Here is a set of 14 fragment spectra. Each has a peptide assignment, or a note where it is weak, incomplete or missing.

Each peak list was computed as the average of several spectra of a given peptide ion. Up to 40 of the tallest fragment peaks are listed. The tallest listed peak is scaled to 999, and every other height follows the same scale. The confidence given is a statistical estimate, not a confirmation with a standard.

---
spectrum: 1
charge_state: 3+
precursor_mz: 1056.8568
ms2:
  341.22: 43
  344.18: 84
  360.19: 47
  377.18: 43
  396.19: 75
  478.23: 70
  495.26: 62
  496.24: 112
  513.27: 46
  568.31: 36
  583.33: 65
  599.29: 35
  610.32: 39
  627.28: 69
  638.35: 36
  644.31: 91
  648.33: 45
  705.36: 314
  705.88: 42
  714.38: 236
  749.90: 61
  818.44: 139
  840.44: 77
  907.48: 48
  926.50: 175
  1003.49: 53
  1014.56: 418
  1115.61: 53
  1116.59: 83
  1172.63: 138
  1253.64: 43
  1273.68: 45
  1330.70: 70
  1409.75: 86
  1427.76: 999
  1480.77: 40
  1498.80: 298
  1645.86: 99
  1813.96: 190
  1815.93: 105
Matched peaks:
y3: 377.18
y4: 478.23
y6: 648.33
y7: 705.36
y8: 818.44
y10: 1014.56
y11: 1115.61
y12: 1172.63
y13: 1273.68
y14: 1330.70
y15: 1427.76
y15^2: 714.38
y16: 1498.80
y16^2: 749.90
y17: 1645.86
y19: 1813.96
y19^2: 907.48
y15-H2O: 1409.75
internal-IGGL: 341.22
Best hit: VYLTFDIDC[Carbamidomethyl]LDPAFAPGTGTPVIGGLTSDR
Reliability: 90%
Other contenders: none in contention

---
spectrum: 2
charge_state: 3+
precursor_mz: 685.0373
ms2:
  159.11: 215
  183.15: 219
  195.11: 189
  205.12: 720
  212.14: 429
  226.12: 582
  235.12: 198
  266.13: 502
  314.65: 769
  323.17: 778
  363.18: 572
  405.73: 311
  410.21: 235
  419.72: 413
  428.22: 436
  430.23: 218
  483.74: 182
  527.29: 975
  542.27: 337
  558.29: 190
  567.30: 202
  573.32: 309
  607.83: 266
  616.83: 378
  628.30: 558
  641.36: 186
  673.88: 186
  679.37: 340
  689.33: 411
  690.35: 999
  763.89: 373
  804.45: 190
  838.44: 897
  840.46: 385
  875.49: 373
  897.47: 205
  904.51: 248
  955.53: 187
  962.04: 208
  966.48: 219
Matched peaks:
y8: 897.47
y15^2: 840.46
y16^2: 904.51
y17^3: 641.36
parent-NH3^3: 679.37
Best hit: MNKTQLIDVIAEKAELSK with a sodium ion in place of a proton (+21.982 Da) (unlocalised)
Reliability: 60%
Other contenders: none in contention

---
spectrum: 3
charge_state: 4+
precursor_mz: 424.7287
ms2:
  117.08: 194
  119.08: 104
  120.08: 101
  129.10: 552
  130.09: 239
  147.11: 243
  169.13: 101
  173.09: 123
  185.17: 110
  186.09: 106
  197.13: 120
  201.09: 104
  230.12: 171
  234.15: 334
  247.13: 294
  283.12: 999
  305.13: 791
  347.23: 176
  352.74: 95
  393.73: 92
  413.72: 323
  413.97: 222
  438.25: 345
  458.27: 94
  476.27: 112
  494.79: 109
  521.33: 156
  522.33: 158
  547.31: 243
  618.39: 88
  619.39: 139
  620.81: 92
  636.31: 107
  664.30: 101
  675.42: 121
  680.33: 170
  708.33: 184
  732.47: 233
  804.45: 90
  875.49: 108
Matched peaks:
y1: 147.11
y2: 234.15
y3: 347.23
y4: 476.27
y5: 547.31
y6: 675.42
y7: 804.45
y8: 875.49
y8^2: 438.25
y9^2: 494.79
y11^2: 620.81
b2: 230.12
y1-H2O: 129.10
y1-NH3: 130.09
y4-H2O: 458.27
y7-H2O^2: 393.73
Best hit: TQLIDVIAEKAELSK, carrying a potassium ion in place of a proton (+37.956 Da) at an undetermined site
Reliability: 99%
Other contenders: none in contention

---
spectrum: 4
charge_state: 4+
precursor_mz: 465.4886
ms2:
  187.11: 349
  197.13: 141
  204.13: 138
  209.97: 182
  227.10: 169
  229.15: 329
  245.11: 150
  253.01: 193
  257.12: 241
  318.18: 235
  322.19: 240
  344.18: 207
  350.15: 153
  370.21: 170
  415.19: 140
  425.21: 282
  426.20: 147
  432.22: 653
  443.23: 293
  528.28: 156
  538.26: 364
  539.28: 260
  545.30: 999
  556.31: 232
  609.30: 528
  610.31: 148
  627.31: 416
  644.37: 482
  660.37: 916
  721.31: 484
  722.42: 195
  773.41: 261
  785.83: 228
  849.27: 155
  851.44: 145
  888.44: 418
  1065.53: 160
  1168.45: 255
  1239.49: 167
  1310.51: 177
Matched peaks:
y2: 204.13
y3: 318.18
y4: 432.22
y5: 545.30
y6: 644.37
y7: 773.41
y8: 888.44
b2: 187.11
b5: 443.23
b6: 556.31
y5-NH3: 528.28
b5-H2O: 425.21
b5-NH3: 426.20
b6-NH3: 539.28
b8-H2O: 722.42
internal-ANA: 257.12
internal-ANAI: 370.21
Best hit: SVANAIIAAC[Carbamidomethyl]DEVLNNGK
Reliability: 99%
Other contenders: none in contention

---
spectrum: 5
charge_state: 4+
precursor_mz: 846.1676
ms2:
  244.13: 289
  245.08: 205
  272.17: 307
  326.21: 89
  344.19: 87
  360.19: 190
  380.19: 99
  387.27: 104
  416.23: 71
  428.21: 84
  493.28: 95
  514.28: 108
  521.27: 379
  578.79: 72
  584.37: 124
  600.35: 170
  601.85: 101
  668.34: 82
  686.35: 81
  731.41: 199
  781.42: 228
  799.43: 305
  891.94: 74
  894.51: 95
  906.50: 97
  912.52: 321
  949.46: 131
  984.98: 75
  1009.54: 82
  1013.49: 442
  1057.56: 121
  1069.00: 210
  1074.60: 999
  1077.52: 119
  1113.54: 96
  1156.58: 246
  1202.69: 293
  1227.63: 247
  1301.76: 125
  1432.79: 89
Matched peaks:
y3: 387.27
y8: 906.50
y10: 1074.60
y11: 1202.69
y11^2: 601.85
y12: 1301.76
y20^2: 1113.54
b6: 686.35
b7: 799.43
b8: 912.52
b9^2: 514.28
b10: 1156.58
b10^2: 578.79
b11: 1227.63
y10-NH3: 1057.56
y19-H2O^2: 1069.00
b6-H2O: 668.34
b8-H2O: 894.51
b9-H2O: 1009.54
internal-DE: 245.08
internal-LM[Oxidation]V: 360.19
Best hit: EAIRESLLDEAQGADC[Cysteinyl]LM[Oxidation]VKPAGAYLDIVR
Reliability: 90%
Other contenders: none in contention

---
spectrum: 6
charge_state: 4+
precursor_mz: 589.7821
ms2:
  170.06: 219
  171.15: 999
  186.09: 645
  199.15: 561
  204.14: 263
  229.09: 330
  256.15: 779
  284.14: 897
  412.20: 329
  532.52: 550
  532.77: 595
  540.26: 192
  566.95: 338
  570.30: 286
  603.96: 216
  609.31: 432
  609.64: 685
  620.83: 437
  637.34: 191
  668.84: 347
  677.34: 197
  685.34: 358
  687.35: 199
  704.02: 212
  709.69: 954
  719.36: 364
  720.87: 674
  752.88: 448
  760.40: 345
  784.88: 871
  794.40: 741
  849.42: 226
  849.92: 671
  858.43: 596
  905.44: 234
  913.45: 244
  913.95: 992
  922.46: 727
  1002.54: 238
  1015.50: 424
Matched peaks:
y2: 204.14
y7: 760.40
y9: 1002.54
y10^2: 570.30
y11^2: 620.83
y12^2: 685.34
y13^2: 720.87
y14^2: 794.40
y15^2: 858.43
y16^2: 922.46
b2: 186.09
y15-H2O^2: 849.42
y15-NH3^2: 849.92
y16-H2O^2: 913.45
y16-NH3^2: 913.95
Best hit: ANPW[Carboxy]QQFAETHNKGDRVEGK
Reliability: 99%
Other contenders: none in contention

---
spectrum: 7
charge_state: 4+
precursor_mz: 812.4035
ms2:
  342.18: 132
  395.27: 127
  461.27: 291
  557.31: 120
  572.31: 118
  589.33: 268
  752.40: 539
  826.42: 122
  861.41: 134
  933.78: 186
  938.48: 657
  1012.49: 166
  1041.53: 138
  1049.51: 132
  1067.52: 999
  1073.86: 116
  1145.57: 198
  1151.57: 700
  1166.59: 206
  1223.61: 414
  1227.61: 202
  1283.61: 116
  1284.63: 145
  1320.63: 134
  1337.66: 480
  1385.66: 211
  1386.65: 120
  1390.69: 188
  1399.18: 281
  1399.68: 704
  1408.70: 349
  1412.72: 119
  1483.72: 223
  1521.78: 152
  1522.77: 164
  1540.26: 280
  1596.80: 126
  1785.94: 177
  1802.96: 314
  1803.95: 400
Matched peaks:
y4: 461.27
y5: 589.33
y6: 752.40
y7: 938.48
y8: 1067.52
y9: 1166.59
y10: 1223.61
y11: 1337.66
y12: 1408.70
y13: 1521.78
y16: 1802.96
y5-NH3: 572.31
y8-H2O: 1049.51
y11-NH3: 1320.63
y12-H2O: 1390.69
y16-NH3: 1785.94
internal-ANGV: 342.18
internal-PAIL: 395.27
y13+i: 1522.77
y16+i: 1803.95
Best hit: PTCVNNVETLC[Carbamidomethyl]NVPAILANGVEWYQNISK
Reliability: 90%
Other contenders: none in contention

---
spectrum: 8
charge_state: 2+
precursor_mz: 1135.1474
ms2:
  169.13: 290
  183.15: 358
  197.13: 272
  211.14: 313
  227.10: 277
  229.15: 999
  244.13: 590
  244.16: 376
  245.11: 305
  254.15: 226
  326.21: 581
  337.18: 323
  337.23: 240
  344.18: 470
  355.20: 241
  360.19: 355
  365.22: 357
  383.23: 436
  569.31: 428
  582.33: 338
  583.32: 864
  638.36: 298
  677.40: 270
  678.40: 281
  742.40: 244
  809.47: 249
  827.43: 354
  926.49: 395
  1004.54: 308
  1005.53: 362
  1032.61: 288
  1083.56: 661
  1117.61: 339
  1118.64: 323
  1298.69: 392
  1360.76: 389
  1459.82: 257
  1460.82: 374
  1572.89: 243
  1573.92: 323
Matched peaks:
y2: 244.16
y7: 742.40
y9: 1004.54
y10: 1117.61
y9+i: 1005.53
Best hit: [Methylthio]-ALPVGTLLVELIYVVEAQAPK
Reliability: 60%
Other contenders: none in contention

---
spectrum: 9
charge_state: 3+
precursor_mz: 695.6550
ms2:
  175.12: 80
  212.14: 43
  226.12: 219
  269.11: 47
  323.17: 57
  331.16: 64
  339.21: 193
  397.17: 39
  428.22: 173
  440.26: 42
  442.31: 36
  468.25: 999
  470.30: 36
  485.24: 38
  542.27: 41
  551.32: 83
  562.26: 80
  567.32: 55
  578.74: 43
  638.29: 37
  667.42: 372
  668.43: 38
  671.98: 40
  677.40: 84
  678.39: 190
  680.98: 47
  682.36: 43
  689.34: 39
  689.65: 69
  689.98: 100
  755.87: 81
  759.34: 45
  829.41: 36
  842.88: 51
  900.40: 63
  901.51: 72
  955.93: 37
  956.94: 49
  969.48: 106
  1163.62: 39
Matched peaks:
y1: 175.12
y15^2: 842.88
y16^2: 900.40
y17^2: 956.94
y17^3: 638.29
y18^3: 671.98
b18^2: 955.93
parent-H2O^3: 689.65
parent-NH3^3: 689.98
Best hit: ATIDGLENMNSPEMVAAKR plus a potassium ion in place of a proton (+37.956 Da), site not determined
Reliability: 90%
Other contenders: none in contention

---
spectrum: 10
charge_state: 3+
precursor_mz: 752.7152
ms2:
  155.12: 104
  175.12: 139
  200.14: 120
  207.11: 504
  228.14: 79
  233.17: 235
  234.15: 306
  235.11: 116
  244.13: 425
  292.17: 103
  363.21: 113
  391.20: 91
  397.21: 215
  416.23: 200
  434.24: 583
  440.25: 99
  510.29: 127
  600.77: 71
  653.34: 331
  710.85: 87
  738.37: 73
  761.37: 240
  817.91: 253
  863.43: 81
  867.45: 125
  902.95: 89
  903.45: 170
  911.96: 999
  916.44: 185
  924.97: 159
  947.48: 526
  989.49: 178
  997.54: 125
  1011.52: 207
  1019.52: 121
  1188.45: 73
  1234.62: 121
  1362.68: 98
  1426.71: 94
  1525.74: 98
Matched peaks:
y8: 1019.52
y10: 1234.62
y11: 1362.68
y12: 1525.74
y14^2: 863.43
y15^2: 911.96
y16^2: 947.48
y17^2: 1011.52
b2: 235.11
b3: 363.21
b4: 434.24
y15-H2O^2: 902.95
y15-NH3^2: 903.45
b4-H2O: 416.23
a2: 207.11
internal-KA: 200.14
internal-YK: 292.17
internal-NYI: 391.20
Best hit: AYKAPSLYQTNPNYILYSK and a sodium ion in place of a proton (+21.982 Da), position not fixed by the fragments
Reliability: 90%
Other contenders: none in contention

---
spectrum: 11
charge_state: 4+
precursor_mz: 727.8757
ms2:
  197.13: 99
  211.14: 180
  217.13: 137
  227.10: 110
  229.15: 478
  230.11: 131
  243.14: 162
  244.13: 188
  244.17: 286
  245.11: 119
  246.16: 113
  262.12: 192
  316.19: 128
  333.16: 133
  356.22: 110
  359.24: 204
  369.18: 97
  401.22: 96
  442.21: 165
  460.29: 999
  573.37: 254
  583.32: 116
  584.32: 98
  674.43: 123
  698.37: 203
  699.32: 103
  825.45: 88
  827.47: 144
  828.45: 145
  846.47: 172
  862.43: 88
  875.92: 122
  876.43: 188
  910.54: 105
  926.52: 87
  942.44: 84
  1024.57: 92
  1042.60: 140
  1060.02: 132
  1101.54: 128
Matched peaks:
y2: 246.16
y3: 359.24
y4: 460.29
y5: 573.37
y6: 674.43
y8: 846.47
y10: 1042.60
y8-H2O: 828.45
internal-TLT: 316.19
internal-PVGD: 369.18
Best hit: C[Carbamidomethyl]GEVGWLVC[Carbamidomethyl]AIKDIHGAPVGDTLTLAR
Reliability: 90%
Other contenders: none in contention

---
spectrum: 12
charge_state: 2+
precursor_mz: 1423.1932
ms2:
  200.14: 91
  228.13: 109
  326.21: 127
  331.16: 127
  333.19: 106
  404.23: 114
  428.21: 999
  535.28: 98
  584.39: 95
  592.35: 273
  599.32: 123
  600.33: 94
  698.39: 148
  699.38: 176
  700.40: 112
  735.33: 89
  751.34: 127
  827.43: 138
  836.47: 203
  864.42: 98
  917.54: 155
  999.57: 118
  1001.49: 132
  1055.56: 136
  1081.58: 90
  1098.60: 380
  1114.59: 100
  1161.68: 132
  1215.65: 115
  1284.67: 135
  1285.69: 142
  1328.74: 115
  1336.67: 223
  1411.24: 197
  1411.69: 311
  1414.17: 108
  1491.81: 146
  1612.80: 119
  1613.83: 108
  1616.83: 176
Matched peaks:
y9: 999.57
y10: 1114.59
y11: 1215.65
y12: 1328.74
y13: 1491.81
y23-H2O^2: 1285.69
parent-H2O^2: 1414.17
Best hit: QENYSAYAQDALYLTDNWIAVAGIR
Reliability: 60%
Other contenders: none in contention

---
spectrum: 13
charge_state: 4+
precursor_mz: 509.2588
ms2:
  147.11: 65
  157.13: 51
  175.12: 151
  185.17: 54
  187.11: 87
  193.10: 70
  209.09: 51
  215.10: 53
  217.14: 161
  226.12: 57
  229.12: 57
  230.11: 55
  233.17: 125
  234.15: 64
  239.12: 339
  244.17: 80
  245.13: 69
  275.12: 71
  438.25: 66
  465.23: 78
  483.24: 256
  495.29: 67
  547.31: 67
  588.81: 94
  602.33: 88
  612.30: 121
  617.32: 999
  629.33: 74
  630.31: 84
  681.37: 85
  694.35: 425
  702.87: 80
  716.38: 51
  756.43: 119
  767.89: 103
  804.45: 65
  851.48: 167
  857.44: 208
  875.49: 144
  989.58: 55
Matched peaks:
y1: 175.12
y6: 857.44
y8^2: 588.81
y9^2: 617.32
y10^2: 702.87
b2: 239.12
b4: 483.24
b5: 630.31
y10-NH3^2: 694.35
y11-NH3^2: 767.89
b4-H2O: 465.23
b5-H2O: 612.30
internal-PF-CO: 217.14
internal-PQ: 226.12
internal-PF: 245.13
Best hit: HTPFFK[Carbamyl]GYRPQFYFR
Reliability: 99%
Other contenders: none in contention

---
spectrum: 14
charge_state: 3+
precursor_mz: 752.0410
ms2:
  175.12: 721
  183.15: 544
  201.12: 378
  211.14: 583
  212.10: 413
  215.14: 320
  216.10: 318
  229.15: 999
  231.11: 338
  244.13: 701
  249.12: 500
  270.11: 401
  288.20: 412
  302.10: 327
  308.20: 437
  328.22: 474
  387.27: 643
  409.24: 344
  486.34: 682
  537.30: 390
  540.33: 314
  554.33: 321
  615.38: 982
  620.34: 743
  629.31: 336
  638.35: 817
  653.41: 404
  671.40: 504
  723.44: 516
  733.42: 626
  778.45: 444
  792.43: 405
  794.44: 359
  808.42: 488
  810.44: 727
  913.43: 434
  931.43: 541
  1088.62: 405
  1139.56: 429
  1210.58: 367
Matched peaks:
y1: 175.12
y2: 288.20
y3: 387.27
y4: 486.34
y5: 615.38
y5^2: 308.20
y6: 810.44
y9: 1139.56
b6: 629.31
b9: 931.43
y6-H2O: 792.43
b9-H2O: 913.43
a2: 201.12
internal-ADD: 302.10
Best hit: LDLDTASSQLADDVY[Dioxidation]EVVLR
Reliability: 99%
Other contenders: none in contention

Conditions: Sample origin: Escherichia coli. Method used for fragmentation: HCD.